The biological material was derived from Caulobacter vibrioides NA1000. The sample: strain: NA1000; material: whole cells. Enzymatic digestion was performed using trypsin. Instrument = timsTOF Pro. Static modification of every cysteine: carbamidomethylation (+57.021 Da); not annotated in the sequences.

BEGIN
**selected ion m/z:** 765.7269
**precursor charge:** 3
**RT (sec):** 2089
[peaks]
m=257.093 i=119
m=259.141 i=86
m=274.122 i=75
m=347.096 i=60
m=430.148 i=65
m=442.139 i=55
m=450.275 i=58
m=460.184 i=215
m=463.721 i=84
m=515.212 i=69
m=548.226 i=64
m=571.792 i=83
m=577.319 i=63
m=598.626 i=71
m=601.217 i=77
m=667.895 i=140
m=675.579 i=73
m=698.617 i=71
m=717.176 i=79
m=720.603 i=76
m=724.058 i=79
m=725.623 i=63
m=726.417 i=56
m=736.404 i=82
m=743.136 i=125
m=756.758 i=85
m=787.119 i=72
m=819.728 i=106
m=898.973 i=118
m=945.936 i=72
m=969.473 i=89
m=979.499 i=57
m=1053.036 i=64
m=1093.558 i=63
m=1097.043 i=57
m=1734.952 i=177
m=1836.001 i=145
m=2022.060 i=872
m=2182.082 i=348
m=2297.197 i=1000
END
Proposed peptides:
* LCGETVDADGKRGFVLTLSTR	90%
Modified residues: only the fixed ones
Molecular formula: C97H163N29O33S
Calculated mass: 2294.1689 Da
Bonds covered: 6 of 20
Protein match: Probable glycine dehydrogenase (decarboxylating) subunit 1 (gcvPA, B8H4V4)
Protein positions: 292-312
Organism: Caulobacter vibrioides
What each peak is: y(2)-NH3 at 259.141; b(2) at 274.122; b(4) at 460.184; y(5) at 577.319; y(12) 2+ at 667.895; y(16) at 1734.952; y(17) at 1836.001; y(19) at 2022.060; y(20) at 2182.082